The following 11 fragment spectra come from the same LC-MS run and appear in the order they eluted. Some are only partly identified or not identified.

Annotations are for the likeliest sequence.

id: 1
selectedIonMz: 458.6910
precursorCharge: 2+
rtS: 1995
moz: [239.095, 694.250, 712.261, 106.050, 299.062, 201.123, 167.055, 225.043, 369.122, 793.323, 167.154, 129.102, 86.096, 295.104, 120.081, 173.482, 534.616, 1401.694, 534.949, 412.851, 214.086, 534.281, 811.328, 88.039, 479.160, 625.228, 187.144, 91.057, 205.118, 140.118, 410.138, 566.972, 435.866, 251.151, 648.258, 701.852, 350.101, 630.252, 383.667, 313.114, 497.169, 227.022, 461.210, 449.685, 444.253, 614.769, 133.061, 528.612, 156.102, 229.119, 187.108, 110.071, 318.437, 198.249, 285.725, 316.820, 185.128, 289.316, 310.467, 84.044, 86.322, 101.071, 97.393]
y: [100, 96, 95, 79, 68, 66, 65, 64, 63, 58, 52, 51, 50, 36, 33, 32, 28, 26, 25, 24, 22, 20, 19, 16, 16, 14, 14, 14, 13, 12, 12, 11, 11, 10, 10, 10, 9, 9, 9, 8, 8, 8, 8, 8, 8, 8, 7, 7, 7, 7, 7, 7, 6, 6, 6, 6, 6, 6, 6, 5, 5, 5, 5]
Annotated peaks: 106.050 y(1), 205.118 y(2), 410.138 b(3), 497.169 b(4), 625.228 b(6), 712.261 b(7), 811.328 b(8), 88.039 y(1)-H2O, 187.108 y(2)-H2O, 479.160 b(4)-H2O, 648.258 b(7)-CH4SO, 694.250 b(7)-H2O, 793.323 b(8)-H2O, 449.685 parent-H2O^2, 350.101 int. M(ox)DS, 120.081 immonium F
Peptide call: FM(ox)DSAGSVS 95%
Modified residues: oxidation on M2; Monoisotopic mass: 915.3644 Da; Explained intensity: 32%; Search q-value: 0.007; Organism: Homo sapiens; Order not fixed by the main ion series: F1-D3, A5-G6

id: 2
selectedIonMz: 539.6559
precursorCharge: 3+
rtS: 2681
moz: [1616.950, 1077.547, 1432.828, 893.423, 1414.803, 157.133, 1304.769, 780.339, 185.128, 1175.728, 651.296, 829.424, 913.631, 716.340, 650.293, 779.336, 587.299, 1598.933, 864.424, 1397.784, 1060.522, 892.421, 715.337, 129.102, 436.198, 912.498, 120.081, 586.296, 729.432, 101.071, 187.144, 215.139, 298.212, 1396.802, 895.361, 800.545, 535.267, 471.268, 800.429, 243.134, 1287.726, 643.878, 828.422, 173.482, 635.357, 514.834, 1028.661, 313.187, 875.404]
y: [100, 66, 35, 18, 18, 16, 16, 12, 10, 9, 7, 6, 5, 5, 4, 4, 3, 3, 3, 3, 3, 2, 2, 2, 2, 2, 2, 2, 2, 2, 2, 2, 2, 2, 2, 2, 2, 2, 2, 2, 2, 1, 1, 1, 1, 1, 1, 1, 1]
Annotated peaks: 800.545 y(7), 913.631 y(8), 1028.661 y(9), 514.834 y(9)^2, 1175.728 y(10), 1304.769 y(11), 1432.828 y(12), 185.128 b(2), 313.187 b(3), 129.102 y(1)-H2O, 643.878 y(11)-H2O^2, 157.133 a(2), 1616.950 parent, 101.071 immonium Q, 120.081 immonium F
Peptide call: ALQEFDLALRGKKK 90%
Modified residues: none; Monoisotopic mass: 1615.9410 Da; Explained intensity: 52%; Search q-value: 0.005; Organism: Homo sapiens; Order not fixed by the main ion series: A1-L2, A8-K14
Probably mixed in: ALLEDVNRM(ox) (2+, m/z 538.78): 298.212 b(3), 436.198 y(3), 535.267 y(4), 650.293 y(5), 779.336 y(6), 892.421 y(7)

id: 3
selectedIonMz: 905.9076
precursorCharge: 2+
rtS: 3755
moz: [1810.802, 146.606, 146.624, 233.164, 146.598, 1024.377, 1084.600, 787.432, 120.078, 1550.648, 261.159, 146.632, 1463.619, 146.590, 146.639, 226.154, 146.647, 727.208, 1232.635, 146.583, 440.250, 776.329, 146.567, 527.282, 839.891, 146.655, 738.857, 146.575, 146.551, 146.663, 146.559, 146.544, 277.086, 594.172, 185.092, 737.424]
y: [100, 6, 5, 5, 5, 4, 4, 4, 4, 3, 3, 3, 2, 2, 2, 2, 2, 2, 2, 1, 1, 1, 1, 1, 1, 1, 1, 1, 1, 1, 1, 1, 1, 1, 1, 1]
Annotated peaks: 727.208 y(6), 1024.377 y(9), 1463.619 y(13), 1550.648 y(14), 261.159 b(2), 787.432 b(7), 1084.600 b(10), 233.164 a(2), 1810.802 parent, 120.078 immonium F
Peptide call: FLSPKVDPSLM(ox)EDSDD 90%
Modified residues: oxidation on M11; Monoisotopic mass: 1809.7979 Da; Explained intensity: 74%; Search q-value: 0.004; Organism: Homo sapiens; Order not fixed by the main ion series: F1-L2, P4-D7, P8-L10, M11-D16

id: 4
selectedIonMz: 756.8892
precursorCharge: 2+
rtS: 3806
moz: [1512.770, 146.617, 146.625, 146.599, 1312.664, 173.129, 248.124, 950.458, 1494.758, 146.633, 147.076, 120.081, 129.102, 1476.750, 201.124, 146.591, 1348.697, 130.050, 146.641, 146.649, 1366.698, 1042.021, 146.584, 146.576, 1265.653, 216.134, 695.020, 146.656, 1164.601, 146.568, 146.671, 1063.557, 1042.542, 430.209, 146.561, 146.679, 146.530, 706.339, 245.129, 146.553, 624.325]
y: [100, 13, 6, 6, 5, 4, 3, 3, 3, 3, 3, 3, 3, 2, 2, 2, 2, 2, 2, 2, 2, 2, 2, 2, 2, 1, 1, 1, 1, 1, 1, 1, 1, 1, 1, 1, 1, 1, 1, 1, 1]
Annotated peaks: 147.076 y(1), 248.124 y(2), 706.339 y(7), 950.458 y(9), 1312.664 y(12), 201.124 b(2), 1063.557 b(10), 1164.601 b(11), 1265.653 b(12), 1366.698 b(13), 130.050 y(1)-NH3, 624.325 b(12)-H2O^2, 1348.697 b(13)-H2O, 173.129 a(2), 1512.770 parent, 120.081 immonium F
Peptide call: SLFSKPFGQATTTQ 98%
Modified residues: none; Monoisotopic mass: 1511.7620 Da; Explained intensity: 68%; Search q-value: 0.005; Organism: Homo sapiens; Order not fixed by the main ion series: S1-L2, F3-K5, P6-F7, G8-A10

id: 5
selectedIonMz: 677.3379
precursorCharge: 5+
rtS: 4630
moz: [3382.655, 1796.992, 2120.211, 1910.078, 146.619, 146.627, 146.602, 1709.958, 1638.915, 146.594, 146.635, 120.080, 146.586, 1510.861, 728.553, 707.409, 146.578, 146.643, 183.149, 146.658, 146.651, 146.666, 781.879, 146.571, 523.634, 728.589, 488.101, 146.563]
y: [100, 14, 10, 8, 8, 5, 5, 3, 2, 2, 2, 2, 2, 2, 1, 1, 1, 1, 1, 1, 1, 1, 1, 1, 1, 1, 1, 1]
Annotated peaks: no ion series assigned
Peptide call: not identified

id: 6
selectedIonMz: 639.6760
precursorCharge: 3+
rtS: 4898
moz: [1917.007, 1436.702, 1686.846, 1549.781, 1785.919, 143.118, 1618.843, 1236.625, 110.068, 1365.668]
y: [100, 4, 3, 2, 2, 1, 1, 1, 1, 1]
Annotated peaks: 1618.843 y(14), 1236.625 b(11), 1365.668 b(12), 1436.702 b(13), 1549.781 b(14), 1686.846 b(15), 1785.919 b(16), 143.118 a(2), 1917.007 parent
Peptide call: GLQSKIEDHLDEAIHVL 90%
Modified residues: none; Monoisotopic mass: 1916.0003 Da; Explained intensity: 99%; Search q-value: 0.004; Organism: Homo sapiens; Order not fixed by the main ion series: G1-Q3, S4-D11

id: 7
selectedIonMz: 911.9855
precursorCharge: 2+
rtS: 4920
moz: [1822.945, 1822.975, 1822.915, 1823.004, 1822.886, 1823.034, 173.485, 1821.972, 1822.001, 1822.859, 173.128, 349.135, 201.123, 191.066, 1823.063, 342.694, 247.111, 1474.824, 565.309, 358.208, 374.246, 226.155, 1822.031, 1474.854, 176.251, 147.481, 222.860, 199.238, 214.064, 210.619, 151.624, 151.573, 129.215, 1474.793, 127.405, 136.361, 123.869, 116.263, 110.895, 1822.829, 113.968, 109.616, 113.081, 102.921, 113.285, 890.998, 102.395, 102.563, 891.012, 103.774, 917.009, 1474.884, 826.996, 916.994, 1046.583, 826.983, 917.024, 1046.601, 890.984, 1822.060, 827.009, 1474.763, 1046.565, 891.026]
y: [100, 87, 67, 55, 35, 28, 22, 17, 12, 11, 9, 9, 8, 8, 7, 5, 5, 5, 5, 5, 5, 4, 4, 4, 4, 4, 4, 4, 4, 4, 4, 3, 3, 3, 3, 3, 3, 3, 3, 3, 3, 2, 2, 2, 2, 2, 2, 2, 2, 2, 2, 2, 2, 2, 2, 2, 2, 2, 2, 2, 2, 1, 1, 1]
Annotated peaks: no ion series assigned
Peptide call: not identified

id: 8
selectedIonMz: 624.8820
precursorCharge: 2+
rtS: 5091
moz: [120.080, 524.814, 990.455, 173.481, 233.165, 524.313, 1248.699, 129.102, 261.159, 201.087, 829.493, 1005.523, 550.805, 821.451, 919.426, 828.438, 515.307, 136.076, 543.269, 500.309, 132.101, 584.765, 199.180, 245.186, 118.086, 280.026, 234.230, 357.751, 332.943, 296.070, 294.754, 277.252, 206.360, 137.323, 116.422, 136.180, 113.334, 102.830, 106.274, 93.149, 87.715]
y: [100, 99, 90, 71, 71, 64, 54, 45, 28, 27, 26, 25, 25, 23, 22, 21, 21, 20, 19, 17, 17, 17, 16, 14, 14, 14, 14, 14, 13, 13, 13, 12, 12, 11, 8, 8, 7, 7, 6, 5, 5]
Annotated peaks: no ion series assigned
Peptide call: no confident match

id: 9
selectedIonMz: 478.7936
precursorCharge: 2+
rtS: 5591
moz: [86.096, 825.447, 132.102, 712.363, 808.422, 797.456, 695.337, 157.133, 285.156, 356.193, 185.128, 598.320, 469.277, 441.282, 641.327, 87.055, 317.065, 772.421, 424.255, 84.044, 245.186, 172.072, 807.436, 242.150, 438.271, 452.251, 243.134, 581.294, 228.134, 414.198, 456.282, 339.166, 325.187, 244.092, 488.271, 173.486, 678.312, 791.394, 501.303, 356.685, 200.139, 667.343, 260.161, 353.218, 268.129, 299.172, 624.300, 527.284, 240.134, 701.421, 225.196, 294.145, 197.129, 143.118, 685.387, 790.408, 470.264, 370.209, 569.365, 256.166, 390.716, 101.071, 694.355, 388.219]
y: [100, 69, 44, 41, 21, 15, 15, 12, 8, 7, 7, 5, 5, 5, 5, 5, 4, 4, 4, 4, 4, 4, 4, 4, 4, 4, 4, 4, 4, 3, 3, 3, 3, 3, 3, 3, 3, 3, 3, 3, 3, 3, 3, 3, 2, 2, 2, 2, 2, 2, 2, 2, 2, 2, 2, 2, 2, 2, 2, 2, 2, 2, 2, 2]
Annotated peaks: 132.102 y(1), 260.161 y(2), 388.219 y(4), 501.303 y(5), 701.421 y(7), 256.166 b(3), 456.282 b(5), 569.365 b(6), 242.150 y(2)-H2O, 243.134 y(2)-NH3, 299.172 y(3)-H2O, 370.209 y(4)-H2O, 438.271 b(5)-H2O, 84.044 immonium Q-NH3, 86.096 immonium L/I, 101.071 immonium Q
Peptide call: AALTVLAGQL 25% or AALTVLAQGL 20% or LQTLLQQL 10%

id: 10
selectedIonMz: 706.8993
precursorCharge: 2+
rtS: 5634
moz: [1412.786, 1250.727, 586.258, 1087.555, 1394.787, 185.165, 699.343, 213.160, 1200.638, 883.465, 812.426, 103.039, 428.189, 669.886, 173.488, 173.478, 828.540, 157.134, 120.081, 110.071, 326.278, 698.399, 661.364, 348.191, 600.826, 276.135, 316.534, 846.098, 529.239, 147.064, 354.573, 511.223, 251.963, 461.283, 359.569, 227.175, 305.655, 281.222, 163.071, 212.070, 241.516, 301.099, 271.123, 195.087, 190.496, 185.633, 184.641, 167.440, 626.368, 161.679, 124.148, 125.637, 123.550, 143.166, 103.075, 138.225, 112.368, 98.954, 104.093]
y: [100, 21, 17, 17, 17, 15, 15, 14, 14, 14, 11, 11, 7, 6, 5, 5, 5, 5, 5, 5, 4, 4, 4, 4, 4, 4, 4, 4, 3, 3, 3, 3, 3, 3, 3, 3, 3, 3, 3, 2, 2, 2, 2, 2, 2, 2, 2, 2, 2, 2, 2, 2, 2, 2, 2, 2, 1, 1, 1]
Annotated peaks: 163.071 y(2), 428.189 y(5), 529.239 y(6), 586.258 y(7), 699.343 y(8), 812.426 y(9), 883.465 y(10), 1087.555 y(12), 1200.638 y(13), 600.826 y(13)^2, 213.160 b(2), 1250.727 b(13), 511.223 y(6)-H2O, 185.165 a(2), 1412.786 parent, 195.087 int. HG, 227.175 int. LL, 276.135 int. GFA, 110.071 immonium H, 120.081 immonium F
Peptide call: VLLGFALLGTHGASG 99%
Modified residues: none; Monoisotopic mass: 1411.7823 Da; Explained intensity: 67%; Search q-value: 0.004; Organism: Homo sapiens; Order not fixed by the main ion series: V1-L2, G4-F5, H11-A13, S14-G15

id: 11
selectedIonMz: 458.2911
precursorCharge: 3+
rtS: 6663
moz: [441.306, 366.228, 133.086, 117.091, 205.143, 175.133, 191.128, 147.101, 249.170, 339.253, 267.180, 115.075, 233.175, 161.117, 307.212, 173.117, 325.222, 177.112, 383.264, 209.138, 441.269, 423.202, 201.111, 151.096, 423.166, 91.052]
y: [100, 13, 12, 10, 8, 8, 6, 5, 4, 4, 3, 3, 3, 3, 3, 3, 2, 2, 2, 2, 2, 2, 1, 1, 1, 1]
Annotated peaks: no ion series assigned
Peptide call: no reliable match

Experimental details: The biological material was derived from Homo sapiens. Sample conditions: run type: fraction series; strain: SK-N-MC expressing HLA-A*02:01; material: cells; health: Ewing sarcoma; treatment: untreated; extract: HLA class I peptides (bb7.2 immunoprecipitation); fraction: 1. Digestion protocol: none (no protease). Spectrometer: Orbitrap Fusion.